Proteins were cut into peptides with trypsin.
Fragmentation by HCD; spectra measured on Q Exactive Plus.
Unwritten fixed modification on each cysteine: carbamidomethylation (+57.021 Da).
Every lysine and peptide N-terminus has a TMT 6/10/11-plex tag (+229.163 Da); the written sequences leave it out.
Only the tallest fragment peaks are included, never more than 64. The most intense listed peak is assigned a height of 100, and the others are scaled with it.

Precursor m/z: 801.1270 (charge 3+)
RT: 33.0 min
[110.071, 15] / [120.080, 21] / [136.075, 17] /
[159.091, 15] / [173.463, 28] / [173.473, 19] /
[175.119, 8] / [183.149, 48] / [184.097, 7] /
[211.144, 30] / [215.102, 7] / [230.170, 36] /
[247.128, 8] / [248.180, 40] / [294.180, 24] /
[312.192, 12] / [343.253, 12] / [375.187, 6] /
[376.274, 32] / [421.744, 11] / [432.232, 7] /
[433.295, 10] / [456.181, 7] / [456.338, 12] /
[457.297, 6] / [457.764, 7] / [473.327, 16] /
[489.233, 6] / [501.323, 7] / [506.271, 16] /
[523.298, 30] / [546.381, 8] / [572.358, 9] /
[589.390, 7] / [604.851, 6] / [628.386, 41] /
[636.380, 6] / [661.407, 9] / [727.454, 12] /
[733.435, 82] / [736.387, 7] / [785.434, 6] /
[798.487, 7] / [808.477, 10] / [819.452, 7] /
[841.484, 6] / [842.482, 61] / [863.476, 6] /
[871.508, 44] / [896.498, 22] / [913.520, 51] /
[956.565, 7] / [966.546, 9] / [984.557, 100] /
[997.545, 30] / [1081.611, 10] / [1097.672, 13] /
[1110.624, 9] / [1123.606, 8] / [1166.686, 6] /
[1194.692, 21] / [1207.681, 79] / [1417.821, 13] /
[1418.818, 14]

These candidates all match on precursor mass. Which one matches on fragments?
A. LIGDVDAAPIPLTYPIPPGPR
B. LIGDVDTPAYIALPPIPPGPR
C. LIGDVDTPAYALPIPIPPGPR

A, sequence LIGDVDAAPIPLTYPIPPGPR.

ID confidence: 99%
Annotated peaks:
984.557 → b8
733.435 → y7
1207.681 → y11
842.482 → b6
913.520 → b7
183.149 → PI-CO internal
628.386 → b4
230.170 → tag ion
211.144 → PI internal
523.298 → y5
997.545 → y9
294.180 → PLT-H2O internal
896.498 → y8
1194.692 → b10
136.075 → immonium Y
506.271 → y5-NH3
1418.818 → y13 M+1
1417.821 → y13
343.253 → b1
312.192 → PLT internal
456.338 → b2
727.454 → b5
1081.611 → b9
1110.624 → y10
966.546 → b8-H2O
175.119 → y1
956.565 → a8
215.102 → DV internal
636.380 → y6